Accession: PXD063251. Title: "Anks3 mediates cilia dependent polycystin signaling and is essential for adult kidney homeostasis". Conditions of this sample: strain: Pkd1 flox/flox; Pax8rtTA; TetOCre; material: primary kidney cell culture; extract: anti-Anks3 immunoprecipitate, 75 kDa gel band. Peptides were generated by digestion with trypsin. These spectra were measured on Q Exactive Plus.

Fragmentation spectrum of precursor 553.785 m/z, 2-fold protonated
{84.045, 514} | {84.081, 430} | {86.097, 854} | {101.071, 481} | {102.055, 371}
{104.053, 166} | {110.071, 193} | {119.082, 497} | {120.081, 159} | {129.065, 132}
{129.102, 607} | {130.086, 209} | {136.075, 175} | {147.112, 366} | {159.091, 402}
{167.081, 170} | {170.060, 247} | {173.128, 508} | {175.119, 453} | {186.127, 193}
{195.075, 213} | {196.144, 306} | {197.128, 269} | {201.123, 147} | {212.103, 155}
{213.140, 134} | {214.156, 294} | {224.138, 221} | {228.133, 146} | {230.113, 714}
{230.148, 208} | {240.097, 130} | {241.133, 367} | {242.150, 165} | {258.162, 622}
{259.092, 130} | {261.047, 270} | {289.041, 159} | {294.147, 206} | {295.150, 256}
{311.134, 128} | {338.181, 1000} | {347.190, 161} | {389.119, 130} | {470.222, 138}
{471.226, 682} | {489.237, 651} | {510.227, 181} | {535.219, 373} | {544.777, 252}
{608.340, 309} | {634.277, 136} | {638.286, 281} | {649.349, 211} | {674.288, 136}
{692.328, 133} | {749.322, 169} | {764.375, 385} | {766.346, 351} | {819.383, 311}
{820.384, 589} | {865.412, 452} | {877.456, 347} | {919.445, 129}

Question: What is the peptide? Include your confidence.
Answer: QLVQQGDYR, 99%

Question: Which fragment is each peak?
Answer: immonium Q-NH3 84.045; immonium L/I 86.097; a1 101.071; immonium Y 136.075; y1 175.119; a2 214.156; b2-H2O 224.138; b2 242.150; y5-NH3++ 311.134; y2 338.181; y4 510.227; parent-H2O++ 544.777; y5 638.286; y6-NH3 749.322; y6 766.346; y7 865.412

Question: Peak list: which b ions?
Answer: b2.

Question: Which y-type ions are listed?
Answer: y1, y2, y4, y5, y6 and y7.

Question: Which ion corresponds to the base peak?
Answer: m/z 338.181 is identified as y2, representing the last 2 residues (YR), charge 1+.

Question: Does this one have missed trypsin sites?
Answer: No missed sites.